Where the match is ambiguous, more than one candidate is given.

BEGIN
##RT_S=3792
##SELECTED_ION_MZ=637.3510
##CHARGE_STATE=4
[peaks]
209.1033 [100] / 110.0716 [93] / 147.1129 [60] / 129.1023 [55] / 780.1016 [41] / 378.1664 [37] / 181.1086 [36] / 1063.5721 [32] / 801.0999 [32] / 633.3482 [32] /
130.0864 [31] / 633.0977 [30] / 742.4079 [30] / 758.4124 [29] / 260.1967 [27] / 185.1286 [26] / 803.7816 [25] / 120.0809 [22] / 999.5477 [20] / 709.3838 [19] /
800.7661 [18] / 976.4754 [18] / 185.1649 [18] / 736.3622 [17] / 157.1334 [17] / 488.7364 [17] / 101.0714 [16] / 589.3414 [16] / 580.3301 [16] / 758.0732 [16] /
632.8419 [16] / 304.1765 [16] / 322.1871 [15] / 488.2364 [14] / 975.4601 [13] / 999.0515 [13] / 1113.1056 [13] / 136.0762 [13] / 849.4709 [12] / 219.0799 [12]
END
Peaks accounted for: Q immonium 101.0714, H immonium 110.0716, y1-H2O 129.1023, y1-NH3 130.0864, y1 147.1129, internal AL-CO 157.1334, a2 181.1086, internal AL 185.1286, b2 209.1033, b3-H2O 304.1765, b3 322.1871, prec-H2O⁴⁺ 632.8419, prec-NH3⁴⁺ 633.0977, prec-NH3⁴⁺ isotope 633.3482, y20³⁺ 709.3838, b7 736.3622, y21³⁺ 742.4079, b22³⁺ 758.0732, b22³⁺ isotope 758.4124, y22³⁺ 780.1016, b23³⁺ 800.7661, b23³⁺ isotope 801.0999, y23³⁺ 803.7816, y16²⁺ 849.4709, y19²⁺ 999.0515, y19²⁺ isotope 999.5477, y20²⁺ 1063.5721, y21²⁺ 1113.1056
Ranked matches:
- HALVEADIAIQAERVRGVNASAQK: strong
Mods: none; Chemical formula: C108H184N36O35; Monoisotopic mass: 2545.3725 Da; Precursor mass error: +0.9 ppm; Residues the ladder does not order: A6-D7, A9-A22

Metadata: The sample was prepared from Mus musculus. Protease for the digest: trypsin. Fragmentation: HCD; instrument: Q Exactive HF.